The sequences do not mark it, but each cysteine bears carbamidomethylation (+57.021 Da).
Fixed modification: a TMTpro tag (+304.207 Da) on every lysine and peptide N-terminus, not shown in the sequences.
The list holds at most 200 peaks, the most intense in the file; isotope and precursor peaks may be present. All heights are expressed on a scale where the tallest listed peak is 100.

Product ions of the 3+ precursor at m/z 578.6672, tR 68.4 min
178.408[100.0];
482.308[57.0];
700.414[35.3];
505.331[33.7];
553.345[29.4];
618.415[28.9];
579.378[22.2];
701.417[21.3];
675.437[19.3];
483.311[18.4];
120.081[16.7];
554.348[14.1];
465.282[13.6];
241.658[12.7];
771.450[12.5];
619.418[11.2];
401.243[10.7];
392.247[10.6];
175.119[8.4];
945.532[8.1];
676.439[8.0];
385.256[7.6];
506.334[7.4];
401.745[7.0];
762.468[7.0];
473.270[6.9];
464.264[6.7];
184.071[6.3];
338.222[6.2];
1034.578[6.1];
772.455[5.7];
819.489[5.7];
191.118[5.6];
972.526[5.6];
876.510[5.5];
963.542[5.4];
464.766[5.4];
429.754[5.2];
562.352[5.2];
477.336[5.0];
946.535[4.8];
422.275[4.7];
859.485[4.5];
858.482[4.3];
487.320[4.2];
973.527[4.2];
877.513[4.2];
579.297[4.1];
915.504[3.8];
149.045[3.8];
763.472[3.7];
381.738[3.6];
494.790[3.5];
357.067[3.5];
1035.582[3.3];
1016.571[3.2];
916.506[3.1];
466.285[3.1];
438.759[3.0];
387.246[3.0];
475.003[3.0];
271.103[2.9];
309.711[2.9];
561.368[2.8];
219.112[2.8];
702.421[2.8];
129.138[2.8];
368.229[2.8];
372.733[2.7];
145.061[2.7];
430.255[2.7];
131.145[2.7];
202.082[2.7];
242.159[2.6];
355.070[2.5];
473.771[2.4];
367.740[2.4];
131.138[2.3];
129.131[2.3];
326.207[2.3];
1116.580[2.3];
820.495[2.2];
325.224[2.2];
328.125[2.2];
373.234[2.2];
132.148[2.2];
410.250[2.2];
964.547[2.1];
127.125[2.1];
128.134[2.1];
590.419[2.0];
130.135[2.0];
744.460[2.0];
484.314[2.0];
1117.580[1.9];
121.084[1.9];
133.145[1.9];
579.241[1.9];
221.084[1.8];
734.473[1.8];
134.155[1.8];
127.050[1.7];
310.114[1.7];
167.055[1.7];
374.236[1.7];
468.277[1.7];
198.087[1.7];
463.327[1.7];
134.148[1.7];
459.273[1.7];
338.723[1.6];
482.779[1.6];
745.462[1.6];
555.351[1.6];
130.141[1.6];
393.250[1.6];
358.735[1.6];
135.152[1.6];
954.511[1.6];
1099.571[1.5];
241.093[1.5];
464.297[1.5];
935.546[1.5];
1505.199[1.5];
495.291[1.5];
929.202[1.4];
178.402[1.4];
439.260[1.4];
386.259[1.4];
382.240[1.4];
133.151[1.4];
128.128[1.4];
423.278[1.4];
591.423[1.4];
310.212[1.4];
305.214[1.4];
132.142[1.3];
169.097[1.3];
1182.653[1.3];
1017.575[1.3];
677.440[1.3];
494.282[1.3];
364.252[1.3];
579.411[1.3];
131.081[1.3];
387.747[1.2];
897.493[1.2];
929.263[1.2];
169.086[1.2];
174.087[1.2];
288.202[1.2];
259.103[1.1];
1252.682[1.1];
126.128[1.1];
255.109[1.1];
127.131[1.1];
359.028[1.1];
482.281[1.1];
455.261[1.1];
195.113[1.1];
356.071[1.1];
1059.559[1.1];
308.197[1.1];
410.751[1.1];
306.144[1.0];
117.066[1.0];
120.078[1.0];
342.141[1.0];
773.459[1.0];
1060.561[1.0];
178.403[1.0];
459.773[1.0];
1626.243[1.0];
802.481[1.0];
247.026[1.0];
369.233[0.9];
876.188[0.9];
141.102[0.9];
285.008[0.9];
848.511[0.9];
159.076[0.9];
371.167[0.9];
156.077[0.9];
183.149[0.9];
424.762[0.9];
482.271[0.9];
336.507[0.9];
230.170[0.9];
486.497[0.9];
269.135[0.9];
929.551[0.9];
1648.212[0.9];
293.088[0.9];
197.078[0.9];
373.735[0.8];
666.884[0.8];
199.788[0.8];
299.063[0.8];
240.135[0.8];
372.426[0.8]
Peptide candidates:
1. SLLGSGGSAFAPPLR - 99%
Formula: C72[13C]7H129N19[15N]2O22; Theoretical neutral mass: 1732.9797 Da; Explained intensity: 65%; Backbone bonds with an ion: 14 of 14; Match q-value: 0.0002; Taxon: Homo sapiens; Observed mass: 1732.980 Da; Order not shown by the fragments: none
Peak identities: 175.12 = y1+ +R; 288.20 = y2+ +L; 385.26 = y3+ +P; 482.31 = y4+ +P; 241.66 = y4++; 553.35 = y5+ +A; 700.41 = y6+ +F; 771.45 = y7+ +A; 858.48 = y8+ +S; 915.50 = y9+ +G; 972.53 = y10+ +G; 1059.56 = y11+ +S; 1116.58 = y12+ +G; 392.25 = b1+ +S; 505.33 = b2+ +L; 618.42 = b3+ +L; 675.44 = b4+ +G; 762.47 = b5+ +S; 819.49 = b6+ +G; 876.51 = b7+ +G; 963.54 = b8+ +S; 1034.58 = b9+ +A; 1252.68 = b11+ +FA; 368.23 = y3-NH3+; 464.30 = y4-H2O+; 465.28 = y4-NH3+; 897.49 = y9-H2O+; 954.51 = y10-H2O+; 487.32 = b2-H2O+; 744.46 = b5-H2O+; 945.53 = b8-H2O+; 1016.57 = b9-H2O+; 364.25 = a1+; 477.34 = a2+; 590.42 = a3+; 734.47 = a5+; 848.51 = a7+; 935.55 = a8+; 117.07 = internal GS-CO; 127.05 = internal GS-H2O; 131.08 = internal SA-CO; 141.10 = internal AP-CO; 145.06 = internal GS; 159.08 = internal SA; 169.10 = internal AP; 184.07 = internal GSG-H2O; 191.12 = internal AF-CO; 195.11 = internal PP; 202.08 = internal GSG; 219.11 = internal AF; 259.10 = internal GSGG; 306.14 = internal SAF; 308.20 = internal PPL; 120.08 = F immonium; 305.21 = whole tag; 126.13 = reporter ion; 127.13 = reporter ion; 127.13 = reporter ion; 128.13 = reporter ion; 128.13 = reporter ion; 129.13 = reporter ion; 129.14 = reporter ion; 130.14 = reporter ion; 130.14 = reporter ion; 131.14 = reporter ion; 131.15 = reporter ion; 132.14 = reporter ion; 132.15 = reporter ion; 133.15 = reporter ion; 133.15 = reporter ion; 134.15 = reporter ion; 134.16 = reporter ion; 135.15 = reporter ion; 121.08 = F immonium isotope; 242.16 = y4++ isotope; 369.23 = y3-NH3+ isotope; 386.26 = y3+ isotope; 393.25 = b1+ isotope; 466.29 = y4-NH3+ isotope; 483.31 = y4+ isotope; 484.31 = y4+ 2nd isotope; 506.33 = b2+ isotope; 554.35 = y5+ isotope; 555.35 = y5+ 2nd isotope; 591.42 = a3+ isotope; 619.42 = b3+ isotope; 676.44 = b4+ isotope; 677.44 = b4+ 2nd isotope; 701.42 = y6+ isotope; 702.42 = y6+ 2nd isotope; 745.46 = b5-H2O+ isotope; 763.47 = b5+ isotope; 772.46 = y7+ isotope; 773.46 = y7+ 2nd isotope; 820.50 = b6+ isotope; 859.49 = y8+ isotope; 877.51 = b7+ isotope; 916.51 = y9+ isotope; 946.54 = b8-H2O+ isotope; 964.55 = b8+ isotope; 973.53 = y10+ isotope; 1017.58 = b9-H2O+ isotope; 1035.58 = b9+ isotope; 1060.56 = y11+ isotope; 1117.58 = y12+ isotope

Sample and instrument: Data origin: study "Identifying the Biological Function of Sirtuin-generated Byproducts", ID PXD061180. Sampled organism(s): Homo sapiens. Sample details: strain: HCT116; material: cell lysate; extract: soluble fraction after 48-58 °C heat gradient; multiplexed treatments: water control, O-acetyl-ADP-ribose, ADP-ribose, nicotinamide, NAD, AMP (1 mM each). The protease used was trypsin. Fragmentation by HCD; spectra measured on Orbitrap Fusion Lumos.